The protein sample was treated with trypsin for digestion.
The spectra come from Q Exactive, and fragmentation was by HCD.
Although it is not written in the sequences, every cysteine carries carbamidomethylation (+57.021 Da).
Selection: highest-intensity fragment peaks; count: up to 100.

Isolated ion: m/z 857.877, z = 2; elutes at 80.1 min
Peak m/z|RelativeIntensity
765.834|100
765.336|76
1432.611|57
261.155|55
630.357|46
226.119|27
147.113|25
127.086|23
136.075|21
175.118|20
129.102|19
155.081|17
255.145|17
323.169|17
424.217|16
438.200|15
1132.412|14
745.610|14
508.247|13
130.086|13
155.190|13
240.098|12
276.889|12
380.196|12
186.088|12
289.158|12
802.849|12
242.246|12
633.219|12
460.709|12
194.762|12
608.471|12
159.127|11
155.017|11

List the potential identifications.
AGGPPQDYNNNYYNK (prob. 99%)

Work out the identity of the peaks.
y1-H2O (129.102), y1-NH3 (130.086), imm. Y (136.075), y1 (147.113), b3 (186.088), y2 (261.155), internal-PPQ (323.169), b5 (380.196), y3 (424.217), internal-PPQD (438.200), b6 (508.247), y12^2+ (765.336), y12^2+ isotope (765.834), y11 (1432.611)